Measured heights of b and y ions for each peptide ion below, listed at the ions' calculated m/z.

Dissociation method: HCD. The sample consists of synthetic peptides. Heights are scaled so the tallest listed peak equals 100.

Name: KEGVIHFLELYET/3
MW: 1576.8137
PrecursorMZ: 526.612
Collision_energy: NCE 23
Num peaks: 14
120.066 49 y1
249.108 7 y2
332.692 3 b6++
406.227 2 b7++
462.769 2 b8++
527.290 30 b9++
583.832 81 b10++
664.378 3 b6
665.364 73 b11++
729.885 100 b12++
811.446 2 b7
924.530 1 b8
1053.573 3 b9
1166.657 4 b10

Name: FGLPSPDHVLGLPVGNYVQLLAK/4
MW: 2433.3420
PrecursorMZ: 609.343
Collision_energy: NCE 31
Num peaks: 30
147.113 21 y1
205.097 32 b2
218.150 34 y2
318.181 21 b3
331.234 25 y3
336.226 4 y6++
417.758 8 y7++
444.318 31 y4
475.740 4 b9++
560.793 35 b11++
572.377 89 y5
599.319 3 b6
601.351 17 y11++
617.335 86 b12++
665.861 12 b13++
671.445 100 y6
706.397 4 y20+++
715.396 11 b14++
743.906 8 b15++
800.928 18 b16++
834.508 41 y7
851.405 5 b8
882.459 4 b17++
948.551 13 y8
1005.573 42 y9
1063.557 4 b10
1104.641 6 y10
1120.579 12 b11
1201.694 6 y11
1233.663 37 b12

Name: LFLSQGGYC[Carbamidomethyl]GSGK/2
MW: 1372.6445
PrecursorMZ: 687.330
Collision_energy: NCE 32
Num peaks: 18
147.113 2 y1
204.134 6 y2
261.160 100 b2
291.166 6 y3
348.188 19 y4
374.244 10 b3
457.195 4 y9++
461.276 4 b4
500.711 3 y10++
508.218 19 y5
557.253 3 y11++
671.282 7 y6
728.303 12 y7
785.325 65 y8
913.383 16 y9
1000.415 73 y10
1113.499 39 y11
1260.568 4 y12

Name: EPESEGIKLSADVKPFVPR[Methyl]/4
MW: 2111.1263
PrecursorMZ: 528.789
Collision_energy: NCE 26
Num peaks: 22
286.187 2 y2
315.192 24 y5++
377.217 1 y10+++
379.240 6 y6++
385.256 1 y3
428.774 23 y7++
457.610 14 y12+++
486.287 8 y8++
495.305 3 y13+++
514.312 50 y14+++
521.806 16 y9++
532.324 3 y4
557.326 16 y15+++
565.322 29 y10++
586.337 79 y16+++
621.864 15 y11++
629.377 100 y5
642.007 1 b18+++
661.702 2 y18+++
685.911 5 y12++
757.472 2 y6
770.964 2 y14++

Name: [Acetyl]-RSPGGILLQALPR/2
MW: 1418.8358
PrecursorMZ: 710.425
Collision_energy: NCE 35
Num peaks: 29
175.119 28 y1
199.119 88 b1
272.172 62 y2
286.151 57 b2
362.211 20 b7++
385.256 15 y3
418.753 41 b8++
440.225 3 b4
456.293 25 y4
482.782 8 b9++
497.247 2 b5
518.301 23 b10++
567.853 31 y11++
584.352 33 y5
610.331 22 b6
611.369 10 y12++
697.436 35 y6
723.415 50 b7
810.520 51 y7
836.499 26 b8
923.604 11 y8
964.557 12 b9
980.625 17 y9
1035.595 36 b10
1037.647 29 y10
1134.699 100 y11
1148.679 44 b11
1221.731 62 y12
1245.731 7 b12

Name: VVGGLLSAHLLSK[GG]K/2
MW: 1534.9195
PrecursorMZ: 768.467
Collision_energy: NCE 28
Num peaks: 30
147.113 8 y1
199.144 15 b2
256.166 3 b3
313.187 10 b4
389.251 9 y2
426.271 13 b5
476.283 22 y3
499.293 5 y8++
539.355 7 b6
555.835 12 y9++
589.367 14 y4
612.377 10 y10++
640.888 13 y11++
669.399 100 y12++
695.414 3 b13++
697.424 4 b8
702.451 16 y5
718.933 32 y13++
834.483 10 b9
839.510 26 y6
910.547 21 y7
947.567 11 b10
997.579 55 y8
1060.651 13 b11
1110.663 41 y9
1147.683 2 b12
1223.747 6 y10
1280.769 4 y11
1337.790 37 y12
1389.821 3 b13

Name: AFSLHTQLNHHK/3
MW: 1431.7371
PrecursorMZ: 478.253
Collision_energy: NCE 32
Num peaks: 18
147.113 22 y1
211.119 1 y3++
219.113 30 b2
284.172 44 y2
306.145 7 b3
421.231 18 y3
439.236 16 y7++
507.765 80 y8++
535.274 24 y4
556.288 7 b5
564.307 12 y9++
607.823 100 y10++
643.823 1 b11++
648.358 18 y5
681.357 42 y11++
776.416 19 y6
877.464 55 y7
1014.523 10 y8

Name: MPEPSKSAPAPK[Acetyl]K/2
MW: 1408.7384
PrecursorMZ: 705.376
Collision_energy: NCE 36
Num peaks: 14
147.113 21 y1
229.101 9 b2
317.218 30 y2
358.143 49 b3
414.271 100 y3
526.809 31 y10++
582.361 50 y5
639.856 6 y12++
653.398 7 y6
740.430 21 y7
828.392 6 b8
955.557 9 y9
996.482 6 b10
1052.610 60 y10

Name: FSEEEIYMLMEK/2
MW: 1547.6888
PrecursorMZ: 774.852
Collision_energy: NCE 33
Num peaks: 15
147.113 31 y1
235.108 38 b2
276.155 26 y2
364.150 12 b3
407.196 47 y3
493.193 10 b4
520.280 55 y4
622.235 9 b5
651.320 53 y5
814.384 100 y6
927.468 54 y7
1056.510 38 y8
1185.553 33 y9
1314.596 27 y10
1401.628 27 y11

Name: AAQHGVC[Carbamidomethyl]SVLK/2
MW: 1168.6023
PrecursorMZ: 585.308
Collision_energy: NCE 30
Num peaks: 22
143.081 18 b2
147.113 67 y1
260.197 39 y2
271.140 14 b3
406.179 11 b8++
408.199 22 b4
446.297 9 y4
450.242 74 y8++
455.714 5 b9++
465.220 10 b5
514.271 15 y9++
549.790 28 y10++
564.289 19 b6
606.328 23 y5
705.396 11 y6
724.320 8 b7
762.418 100 y7
811.352 18 b8
899.477 75 y8
910.420 33 b9
1023.504 30 b10
1027.535 8 y9

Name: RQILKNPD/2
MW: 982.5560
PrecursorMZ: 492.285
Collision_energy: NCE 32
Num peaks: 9
231.098 100 y2
285.167 2 b2
345.140 6 y3
377.240 12 b6++
398.251 5 b3
425.767 4 b7++
511.335 15 b4
639.430 31 b5
753.473 51 b6

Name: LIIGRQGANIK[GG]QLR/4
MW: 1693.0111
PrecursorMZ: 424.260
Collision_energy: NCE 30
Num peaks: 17
175.119 34 y1
227.175 36 b2
288.203 29 y2
329.703 10 y4++
386.245 19 y5++
416.262 96 y3
443.267 8 y6++
462.275 4 b9++
489.955 23 y12+++
527.650 5 y13+++
649.376 20 y10++
658.399 82 y4
677.887 100 y11++
734.429 44 y12++
771.484 16 y5
885.526 7 y6
923.542 8 b9

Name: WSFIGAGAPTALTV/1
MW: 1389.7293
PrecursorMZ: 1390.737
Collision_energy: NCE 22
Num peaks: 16
534.271 2 b4
601.356 100 y6
662.330 4 b6
672.393 12 y7
719.351 3 b7
729.414 20 y8
790.388 52 b8
800.451 10 y9
857.473 36 y10
887.441 3 b9
970.557 8 y11
988.489 10 b10
1059.526 34 b11
1117.625 11 y12
1172.610 55 b12
1273.658 24 b13